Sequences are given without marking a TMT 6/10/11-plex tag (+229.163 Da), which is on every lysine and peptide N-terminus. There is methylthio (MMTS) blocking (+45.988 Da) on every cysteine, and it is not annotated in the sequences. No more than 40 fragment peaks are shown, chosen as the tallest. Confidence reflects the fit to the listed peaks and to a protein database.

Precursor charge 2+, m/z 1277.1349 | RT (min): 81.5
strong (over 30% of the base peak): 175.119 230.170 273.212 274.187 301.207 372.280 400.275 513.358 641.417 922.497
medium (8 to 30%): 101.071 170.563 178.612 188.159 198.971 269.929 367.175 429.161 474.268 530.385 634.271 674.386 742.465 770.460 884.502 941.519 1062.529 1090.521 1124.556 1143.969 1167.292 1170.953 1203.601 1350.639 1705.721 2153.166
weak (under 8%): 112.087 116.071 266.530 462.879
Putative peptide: AVLQENGCLPESDTFSLAEVR
Confidence in the match: 0.99
Alternative assignments: none
Modified residues: only the fixed ones | Calculated mass: 2552.2454 Da | Error: +3.9 ppm | Cleavages seen: 15 of 20 | Protein match: Leucine-rich PPR motif-containing protein, mitochondrial (LRPPRC, G1T8M9) | Protein's organism: Oryctolagus cuniculus | Measured neutral mass: 2552.255 Da | Order taken from the database: P10-E11, S12-D13, T14-F15, S16-L17, A18-E19
Peaks accounted for:
- 175.119: y1
- 274.187: y2
- 474.268: y4
- 674.386: y6
- 922.497: y8
- 1124.556: y10
- 301.207: b1
- 400.275: b2
- 513.358: b3
- 641.417: b4
- 770.460: b5
- 884.502: b6
- 941.519: b7
- 1090.521: b8
- 1203.601: b9
- 273.212: a1
- 372.280: a2
- 742.465: a5
- 1062.529: a8
- 429.161: internal PESD
- 101.071: imm Q
- 112.087: imm R-17
- 230.170: tag ion

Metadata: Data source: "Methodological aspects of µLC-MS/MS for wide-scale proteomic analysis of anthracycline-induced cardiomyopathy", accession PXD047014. The sample under study is from Oryctolagus cuniculus. The proteins had been digested by trypsin. Instrument: Q Exactive, HCD.